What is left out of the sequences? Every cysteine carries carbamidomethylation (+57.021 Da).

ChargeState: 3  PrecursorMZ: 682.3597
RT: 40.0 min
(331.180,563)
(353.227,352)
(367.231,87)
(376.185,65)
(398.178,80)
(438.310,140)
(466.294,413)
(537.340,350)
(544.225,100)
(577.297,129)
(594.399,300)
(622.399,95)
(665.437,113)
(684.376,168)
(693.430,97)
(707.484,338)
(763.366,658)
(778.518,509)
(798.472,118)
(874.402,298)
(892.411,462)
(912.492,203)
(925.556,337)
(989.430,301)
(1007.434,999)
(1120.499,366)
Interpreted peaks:
y2-H2O: 331.180
int PLAALA: 537.340
y4: 577.297
b6: 594.399
b7: 707.484
y6: 763.366
b8: 778.518
y7-H2O: 874.402
y7: 892.411
b9: 925.556
y8-H2O: 989.430
y8: 1007.434
Leading candidate: IKPLAALAM[+15.9949]IDEGELDW[+15.9949]K [0.40]

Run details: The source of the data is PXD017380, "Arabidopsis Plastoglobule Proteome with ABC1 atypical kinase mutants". Species sampled: Arabidopsis thaliana. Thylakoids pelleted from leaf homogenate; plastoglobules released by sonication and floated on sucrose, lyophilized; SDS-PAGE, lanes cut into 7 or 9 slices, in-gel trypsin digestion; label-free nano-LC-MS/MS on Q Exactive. The sample: strain: Col-0; time: 2.5 weeks growth; medium: soil, 16 hour photoperiod. Digestion enzyme: trypsin. The spectra were recorded on Q Exactive.